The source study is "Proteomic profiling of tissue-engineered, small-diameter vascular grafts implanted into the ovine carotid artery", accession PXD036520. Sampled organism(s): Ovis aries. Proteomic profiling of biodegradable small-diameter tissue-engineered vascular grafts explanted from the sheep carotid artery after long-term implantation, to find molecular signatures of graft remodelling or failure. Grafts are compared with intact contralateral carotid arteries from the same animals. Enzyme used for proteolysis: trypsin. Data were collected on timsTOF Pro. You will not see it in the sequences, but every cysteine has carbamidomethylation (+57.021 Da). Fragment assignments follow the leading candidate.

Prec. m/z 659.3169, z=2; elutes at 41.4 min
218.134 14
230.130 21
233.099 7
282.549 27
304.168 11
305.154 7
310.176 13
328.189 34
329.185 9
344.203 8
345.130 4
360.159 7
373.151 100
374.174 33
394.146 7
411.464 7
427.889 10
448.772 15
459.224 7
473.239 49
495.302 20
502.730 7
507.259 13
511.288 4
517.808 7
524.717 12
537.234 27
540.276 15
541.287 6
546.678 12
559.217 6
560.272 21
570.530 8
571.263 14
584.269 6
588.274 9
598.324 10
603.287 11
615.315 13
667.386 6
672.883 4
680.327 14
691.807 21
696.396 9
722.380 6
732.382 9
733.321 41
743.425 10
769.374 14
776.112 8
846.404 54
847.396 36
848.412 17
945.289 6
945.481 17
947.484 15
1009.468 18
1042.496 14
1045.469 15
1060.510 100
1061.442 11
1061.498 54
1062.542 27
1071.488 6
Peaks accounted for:
230.13  a2
310.18  y2
328.19  internal DVL
344.20  internal VLM
373.15  b3
374.17  internal LME
459.22  internal DVLM
473.24  y3
537.23  internal LMEY
584.27  y4-H2O
733.32  y5
846.40  y6
945.48  y7
1042.50  y8-H2O
1060.51  y8
First choice: AWDVLMEYYK [near certain, 99%]
Monoisotopic mass: 1316.6111 Da | Explained intensity: 46% | Bonds covered: 6 of 9 | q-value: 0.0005 | Protein match: Bifunctional 3'-phosphoadenosine 5'-phosphosulfate synthase 1 (JEQ12_017225, A0A6P3EDP0) | Residues: 610-619 | Species: Ovis aries | Measured neutral mass: 1316.619 Da | Residues whose order the peaks leave open: A1-W2, M6-E7, Y9-K10